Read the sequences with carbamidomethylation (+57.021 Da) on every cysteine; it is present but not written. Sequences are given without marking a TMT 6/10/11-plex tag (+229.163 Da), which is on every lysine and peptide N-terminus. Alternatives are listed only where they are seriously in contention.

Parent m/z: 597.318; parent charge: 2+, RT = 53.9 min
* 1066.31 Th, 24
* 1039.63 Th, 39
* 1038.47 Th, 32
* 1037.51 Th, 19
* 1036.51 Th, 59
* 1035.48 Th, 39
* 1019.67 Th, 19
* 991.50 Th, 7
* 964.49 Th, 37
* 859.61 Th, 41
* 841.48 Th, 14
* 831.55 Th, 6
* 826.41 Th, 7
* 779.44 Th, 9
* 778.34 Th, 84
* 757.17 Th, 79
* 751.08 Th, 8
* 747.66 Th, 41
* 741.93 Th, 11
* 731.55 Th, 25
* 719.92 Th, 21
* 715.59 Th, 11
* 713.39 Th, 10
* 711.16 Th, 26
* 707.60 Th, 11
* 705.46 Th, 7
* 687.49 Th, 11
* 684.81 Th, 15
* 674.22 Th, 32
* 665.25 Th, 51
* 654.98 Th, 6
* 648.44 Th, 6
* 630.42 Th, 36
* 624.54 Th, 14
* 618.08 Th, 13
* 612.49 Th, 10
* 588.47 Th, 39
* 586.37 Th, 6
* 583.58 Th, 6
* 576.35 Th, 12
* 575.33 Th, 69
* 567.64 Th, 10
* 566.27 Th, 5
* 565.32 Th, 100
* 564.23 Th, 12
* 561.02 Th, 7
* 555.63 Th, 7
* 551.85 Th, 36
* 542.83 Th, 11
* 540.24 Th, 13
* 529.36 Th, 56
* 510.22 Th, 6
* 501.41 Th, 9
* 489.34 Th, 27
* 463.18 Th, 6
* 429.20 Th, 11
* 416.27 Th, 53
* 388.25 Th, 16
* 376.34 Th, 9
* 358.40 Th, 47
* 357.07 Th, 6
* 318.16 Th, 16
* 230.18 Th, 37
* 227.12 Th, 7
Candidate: WITTQCR (confident)
PTMs: only the fixed ones
Explained intensity: 35%
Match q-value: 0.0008
Taxon: Homo sapiens
Neutral mass: 1192.621 Da
Specificity: one end was not made by the enzyme
Explained peaks: 463.18 y3+ | 564.23 y4+ | 665.25 y5+ | 778.34 y6+ | 416.27 b1+ | 529.36 b2+ | 630.42 b3+ | 731.55 b4+ | 859.61 b5+ | 1019.67 b6+ | 318.16 y2-NH3+ | 648.44 y5-NH3+ | 612.49 b3-H2O+ | 713.39 b4-H2O+ | 841.48 b5-H2O+ | 388.25 a1+ | 501.41 a2+ | 831.55 a5+ | 991.50 a6+ | 588.47 parent-H2O++ | 779.44 y6+ 13C

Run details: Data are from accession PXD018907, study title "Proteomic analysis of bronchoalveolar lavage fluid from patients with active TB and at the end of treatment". The sample was prepared from Homo sapiens. The sample: material: bronchoalveolar lavage fluid supernatant; mixed groups: active TB pretreatment and end of treatment in one TMT set; extract: albumin and IgG depleted, C18 StageTip fractionated peptides; fraction: fraction 7. The protease here was trypsin. Instrument = Orbitrap Fusion Lumos; fragmentation = CID. Expect fragment mass errors of up to 0.5 m/z.